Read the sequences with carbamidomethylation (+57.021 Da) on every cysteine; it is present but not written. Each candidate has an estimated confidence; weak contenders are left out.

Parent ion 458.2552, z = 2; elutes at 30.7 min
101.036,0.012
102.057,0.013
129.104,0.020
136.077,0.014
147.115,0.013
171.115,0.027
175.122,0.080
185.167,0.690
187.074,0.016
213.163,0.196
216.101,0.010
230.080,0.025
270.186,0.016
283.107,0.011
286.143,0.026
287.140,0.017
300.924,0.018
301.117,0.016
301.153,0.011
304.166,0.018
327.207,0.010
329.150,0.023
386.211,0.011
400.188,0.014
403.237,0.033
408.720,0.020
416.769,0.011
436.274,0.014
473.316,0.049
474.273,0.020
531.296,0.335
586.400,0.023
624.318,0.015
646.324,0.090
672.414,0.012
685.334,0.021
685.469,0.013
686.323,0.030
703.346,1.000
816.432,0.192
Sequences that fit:
* VLGN[Deamidated]GAVER: very strong, 99%
PTMs: deamidation on N4; Elemental formula: C38H66N12O14; Matched intensity: 90%; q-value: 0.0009; Protein: Large ribosomal subunit protein uL15 (rplO, A0AAW9K873); Observed mass: 914.496 Da; Order not shown by the fragments: none
Ion assignments: 703.346 y7; 185.167 a2; 531.296 y5; 213.163 b2; 816.432 y8; 646.324 y6; 175.122 y1; 403.237 y3; 686.323 y7-NH3; 171.115 internal LG; 286.143 internal LGN[Deamidated]; 230.080 internal GN[Deamidated]G; 685.334 y7-H2O; 408.720 y8++; 474.273 y4; 304.166 y2; 287.140 y2-NH3; 270.186 b3; 301.117 internal GN[Deamidated]GA; 102.057 imm E; 386.211 y3-NH3

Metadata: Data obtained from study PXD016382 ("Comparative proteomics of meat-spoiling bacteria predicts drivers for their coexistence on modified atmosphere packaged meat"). The sample: material: bacterial cells; medium: meat simulation medium; time: exponential growth phase. The peptides result from digestion with trypsin. Note that the data were acquired on Q Exactive HF-X with HCD fragmentation.